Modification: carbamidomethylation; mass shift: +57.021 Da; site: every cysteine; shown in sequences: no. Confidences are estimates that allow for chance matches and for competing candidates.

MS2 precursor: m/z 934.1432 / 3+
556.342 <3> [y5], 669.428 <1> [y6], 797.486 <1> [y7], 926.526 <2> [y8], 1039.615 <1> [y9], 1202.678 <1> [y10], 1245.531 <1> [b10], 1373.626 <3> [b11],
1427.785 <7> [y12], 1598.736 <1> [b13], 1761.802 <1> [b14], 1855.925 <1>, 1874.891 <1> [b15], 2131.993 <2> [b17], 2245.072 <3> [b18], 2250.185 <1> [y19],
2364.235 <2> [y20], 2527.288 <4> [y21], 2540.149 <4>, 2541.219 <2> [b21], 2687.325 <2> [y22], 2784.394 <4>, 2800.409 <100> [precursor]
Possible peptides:
1. LCYNSNHENLKPQYLEQLPAQLK - 99%
Formula: C124H194N34O38S
Monoisotopic mass: 2799.4014 Da
Mass error: +2.3 ppm
Intensity explained: 93%
Bond coverage: 13 of 22
From protein: Glutathione S-transferase Mu 5 (Gstm5, P48774)
Protein positions: 117-139
Measured neutral mass: 2799.408 Da
Order not fixed by the main ion series: S5-L10, P12-Q13, P19-Q21, L22-K23

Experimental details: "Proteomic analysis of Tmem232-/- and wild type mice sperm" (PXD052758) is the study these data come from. Sample organism: Mus musculus. The sample: material: sperm from caudal epididymis; time: 8 weeks old; multiplexed genotypes: Tmem232 knockout and wild type. The protease used was trypsin. The data come from timsTOF Pro. Peaks come from MaxQuant's processed lists, in which most multiply charged fragments are given as 1+.